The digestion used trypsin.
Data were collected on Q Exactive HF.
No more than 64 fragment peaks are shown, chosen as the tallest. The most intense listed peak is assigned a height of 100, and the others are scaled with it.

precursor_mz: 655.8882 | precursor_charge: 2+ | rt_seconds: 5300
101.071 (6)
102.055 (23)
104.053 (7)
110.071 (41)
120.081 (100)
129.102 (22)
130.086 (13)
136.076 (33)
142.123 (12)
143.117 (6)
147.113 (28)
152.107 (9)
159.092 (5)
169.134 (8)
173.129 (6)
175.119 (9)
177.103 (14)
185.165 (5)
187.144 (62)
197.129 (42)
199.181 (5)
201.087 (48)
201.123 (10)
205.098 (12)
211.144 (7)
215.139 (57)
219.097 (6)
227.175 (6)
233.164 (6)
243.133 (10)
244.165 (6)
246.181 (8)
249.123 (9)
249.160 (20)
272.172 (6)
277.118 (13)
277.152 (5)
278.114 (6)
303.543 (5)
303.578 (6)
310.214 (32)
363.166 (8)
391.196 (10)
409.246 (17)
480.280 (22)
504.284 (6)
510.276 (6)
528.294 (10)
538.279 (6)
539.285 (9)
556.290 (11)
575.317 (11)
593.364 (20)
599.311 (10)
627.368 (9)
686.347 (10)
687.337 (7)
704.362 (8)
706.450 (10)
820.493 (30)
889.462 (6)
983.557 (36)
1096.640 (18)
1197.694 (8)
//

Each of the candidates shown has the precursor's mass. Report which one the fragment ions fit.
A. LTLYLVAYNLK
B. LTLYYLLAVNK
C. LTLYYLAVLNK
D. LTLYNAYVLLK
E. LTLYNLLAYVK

The peptide is LTLYNLLAYVK (E). The counts of b and y ions that match are 6 for A, 6 for B, 6 for C, 7 for D and 11 for E.

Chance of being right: 99%
Annotation: 129.102 y1-18, 130.086 y1-17, 136.076 immonium Y, 147.113 y1, 187.144 a2, 197.129 b2-18, 199.181 LL-28 internal, 215.139 b2, 227.175 LL internal, 246.181 y2, 278.114 YN internal, 310.214 b3-18, 391.196 LYN internal, 409.246 y3, 480.280 y4, 504.284 LYNL internal, 593.364 y5, 706.450 y6, 820.493 y7, 983.557 y8, 1096.640 y9, 1197.694 y10